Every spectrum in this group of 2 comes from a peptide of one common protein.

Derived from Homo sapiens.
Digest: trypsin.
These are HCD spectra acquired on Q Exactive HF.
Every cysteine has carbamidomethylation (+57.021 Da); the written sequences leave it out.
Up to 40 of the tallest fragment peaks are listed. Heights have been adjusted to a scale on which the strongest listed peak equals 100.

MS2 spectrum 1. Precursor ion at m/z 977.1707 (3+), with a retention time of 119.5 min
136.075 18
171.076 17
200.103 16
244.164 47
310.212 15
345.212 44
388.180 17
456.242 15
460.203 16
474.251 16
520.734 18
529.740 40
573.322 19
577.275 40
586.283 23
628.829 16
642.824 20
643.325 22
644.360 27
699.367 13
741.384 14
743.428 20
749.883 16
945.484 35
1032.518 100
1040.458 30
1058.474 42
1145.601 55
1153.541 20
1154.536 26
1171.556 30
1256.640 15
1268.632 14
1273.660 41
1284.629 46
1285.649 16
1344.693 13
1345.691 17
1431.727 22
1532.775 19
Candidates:
1. SGSGPTQDLNTILLTSAQLSSDVAVETPK	firm, 99%
Assigned peaks: y10 = 1032.518, y11 = 1145.601, y2 = 244.164, b13 = 1284.629, y3 = 345.212, b11 = 1058.474, y12 = 1273.660, y9 = 945.484, b11-H2O = 1040.458, b12 = 1171.556, y6 = 644.360, b12-NH3 = 1154.536, y14 = 1431.727, y7 = 743.428, b12-H2O = 1153.541, y5 = 573.322, y15 = 1532.775, y13 isotope = 1345.691, internal TSAQ = 388.180, internal AQ = 200.103, y4 = 474.251, y4-H2O = 456.242, y12-NH3 = 1256.640, y13 = 1344.693

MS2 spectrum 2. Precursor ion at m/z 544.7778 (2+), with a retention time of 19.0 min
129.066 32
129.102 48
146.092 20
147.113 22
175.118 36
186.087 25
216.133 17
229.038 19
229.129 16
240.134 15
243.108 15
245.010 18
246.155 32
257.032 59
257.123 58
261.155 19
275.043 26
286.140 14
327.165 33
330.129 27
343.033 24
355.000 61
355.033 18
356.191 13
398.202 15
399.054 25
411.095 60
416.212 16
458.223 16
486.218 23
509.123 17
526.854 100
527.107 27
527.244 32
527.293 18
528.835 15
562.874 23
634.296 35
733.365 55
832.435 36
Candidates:
1. AGQVVNQMNK	firm, 99%
Assigned peaks: b3 = 257.123, y6 = 733.365, y1-H2O = 129.102, y7 = 832.435, y5 = 634.296, b2 = 129.066, y1 = 147.113, y2 = 261.155, a3 = 229.129, b4 = 356.191

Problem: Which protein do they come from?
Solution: BMP-2-inducible protein kinase (BMP2K, Q9NSY1).

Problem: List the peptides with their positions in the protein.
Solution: AGQVVNQMNK (135-144), SGSGPTQDLNTILLTSAQLSSDVAVETPK (824-852).

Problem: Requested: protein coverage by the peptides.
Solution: Together they cover 39 out of 1161 residues (3%).